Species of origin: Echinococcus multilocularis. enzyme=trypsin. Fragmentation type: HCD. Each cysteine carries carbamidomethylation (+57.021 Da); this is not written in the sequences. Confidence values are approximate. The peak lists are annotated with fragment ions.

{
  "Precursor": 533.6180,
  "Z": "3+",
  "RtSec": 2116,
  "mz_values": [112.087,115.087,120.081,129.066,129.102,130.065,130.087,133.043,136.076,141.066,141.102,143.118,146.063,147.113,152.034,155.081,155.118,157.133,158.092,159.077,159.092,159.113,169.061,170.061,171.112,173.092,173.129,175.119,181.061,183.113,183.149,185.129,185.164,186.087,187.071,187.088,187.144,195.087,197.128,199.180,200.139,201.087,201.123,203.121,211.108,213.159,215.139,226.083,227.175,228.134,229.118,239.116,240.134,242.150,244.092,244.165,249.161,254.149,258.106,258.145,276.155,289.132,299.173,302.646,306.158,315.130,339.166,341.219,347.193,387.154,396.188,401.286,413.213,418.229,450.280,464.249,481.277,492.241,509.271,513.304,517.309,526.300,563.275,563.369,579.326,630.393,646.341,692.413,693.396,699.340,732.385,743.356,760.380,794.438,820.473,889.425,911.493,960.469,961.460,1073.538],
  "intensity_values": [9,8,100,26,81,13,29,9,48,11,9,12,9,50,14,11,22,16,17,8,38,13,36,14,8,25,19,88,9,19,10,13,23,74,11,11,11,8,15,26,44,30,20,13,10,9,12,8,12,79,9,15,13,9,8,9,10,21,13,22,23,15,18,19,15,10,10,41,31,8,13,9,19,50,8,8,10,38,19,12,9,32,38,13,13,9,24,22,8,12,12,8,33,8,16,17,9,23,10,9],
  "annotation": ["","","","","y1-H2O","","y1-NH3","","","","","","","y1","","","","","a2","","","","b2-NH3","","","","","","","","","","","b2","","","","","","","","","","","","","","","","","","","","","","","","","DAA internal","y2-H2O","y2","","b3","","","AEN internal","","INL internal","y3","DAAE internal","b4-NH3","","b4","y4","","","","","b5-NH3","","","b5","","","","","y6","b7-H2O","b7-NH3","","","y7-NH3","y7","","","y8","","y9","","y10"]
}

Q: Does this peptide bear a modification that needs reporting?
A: Nope.

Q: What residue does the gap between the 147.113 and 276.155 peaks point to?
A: The separation is 129.042, consistent with glutamate (E) at residue mass 129.043.

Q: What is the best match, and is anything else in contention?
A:
- GQINLLAENLDAAEK (secure)

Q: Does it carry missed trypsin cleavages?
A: Zero missed sites.

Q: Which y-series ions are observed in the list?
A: y1, y2, y3, y4, y6, y7, y8, y9 and y10.

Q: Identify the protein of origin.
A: Mitochondrial import receptor subunit tom70 (EmuJ_001104500, A0A068YET1), residues 396 to 410.

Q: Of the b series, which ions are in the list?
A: b2, b3, b4 and b5.